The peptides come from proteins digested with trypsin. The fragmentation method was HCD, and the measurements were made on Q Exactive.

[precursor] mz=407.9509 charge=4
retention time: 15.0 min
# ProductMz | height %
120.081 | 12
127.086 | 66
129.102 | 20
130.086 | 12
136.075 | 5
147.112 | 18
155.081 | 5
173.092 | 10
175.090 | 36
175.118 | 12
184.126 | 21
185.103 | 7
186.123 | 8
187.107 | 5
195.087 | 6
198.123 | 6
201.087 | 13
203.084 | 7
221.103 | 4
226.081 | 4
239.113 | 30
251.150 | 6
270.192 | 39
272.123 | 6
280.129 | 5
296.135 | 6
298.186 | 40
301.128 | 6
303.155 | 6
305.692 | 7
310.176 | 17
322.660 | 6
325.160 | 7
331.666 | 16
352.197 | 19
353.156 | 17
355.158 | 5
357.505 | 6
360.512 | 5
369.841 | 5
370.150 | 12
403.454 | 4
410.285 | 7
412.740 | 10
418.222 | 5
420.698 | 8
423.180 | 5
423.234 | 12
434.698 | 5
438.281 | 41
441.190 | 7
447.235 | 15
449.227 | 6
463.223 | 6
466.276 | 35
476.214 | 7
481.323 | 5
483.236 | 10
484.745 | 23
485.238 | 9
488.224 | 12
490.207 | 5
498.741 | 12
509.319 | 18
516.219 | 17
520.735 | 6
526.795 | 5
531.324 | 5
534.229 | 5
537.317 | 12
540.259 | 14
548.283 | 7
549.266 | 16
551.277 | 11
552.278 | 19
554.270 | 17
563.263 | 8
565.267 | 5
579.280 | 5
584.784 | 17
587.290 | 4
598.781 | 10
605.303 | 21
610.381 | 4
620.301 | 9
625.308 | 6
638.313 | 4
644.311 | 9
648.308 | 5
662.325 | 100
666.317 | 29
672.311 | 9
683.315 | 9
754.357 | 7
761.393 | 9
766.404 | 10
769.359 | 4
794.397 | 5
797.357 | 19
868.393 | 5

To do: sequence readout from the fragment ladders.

The precursor has m/z 407.9509 and charge 4+, which gives a neutral mass of 1627.774 Da.

Start at 19.018 (water plus a proton) and follow the y series from the C-terminus:
y1 147.112: +128.094 = K
y2 310.176: +163.064 = Y
y3 447.235: +137.059 = H
y4 548.283: +101.048 = T
y5 605.303: +57.020 = G
y6 662.325: +57.022 = G
y7 761.393: +99.068 = V
MH+ - last y ion: 867.39 = a gap that this step does not resolve

From a start of one proton (1.007), the b ions read from the N-terminal end:
b2 203.084: +202.077 = maybe A + M, or C + V, or D + S, or T + T; order not shown
b4 441.190: +238.106 = maybe H + T; order not shown
b5 554.270: +113.080 = L/I
b6 625.308: +71.038 = A
b7 754.357: +129.049 = E
b8 868.393: +114.036 = N

The steps fix [gap 202.077][gap 238.106]LAENVGGTHYK, where a mass stands for residues that they leave open. Read L as L or I.

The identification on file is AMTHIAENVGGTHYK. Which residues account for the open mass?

202.077: AM, 202.078 by calculation
238.106: TH, 238.107 by calculation
The whole peptide comes to 1627.778 Da, against 1627.774 measured.

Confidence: 0.99
What each peak is:
| m/z | ion |
|---|---|
| 129.102 | y1-H2O |
| 130.086 | y1-NH3 |
| 136.075 | immonium Y |
| 147.112 | y1 |
| 175.090 | a2 |
| 203.084 | b2 |
| 221.103 | b4 2+ |
| 296.135 | int. GTH |
| 303.155 | y5 2+ |
| 310.176 | y2 |
| 322.660 | y6-H2O 2+ |
| 331.666 | y6 2+ |
| 352.197 | int. THI |
| 353.156 | int. GGTH |
| 370.150 | int. MTH |
| 423.180 | b4-H2O |
| 423.234 | int. THIA |
| 434.698 | b8 2+ |
| 441.190 | b4 |
| 447.235 | y3 |
| 483.236 | int. MTHI |
| 548.283 | y4 |
| 554.270 | b5 |
| 587.290 | y5-H2O |
| 605.303 | y5 |
| 625.308 | b6 |
| 644.311 | y6-H2O |
| 662.325 | y6 |
| 754.357 | b7 |
| 761.393 | y7 |
| 868.393 | b8 |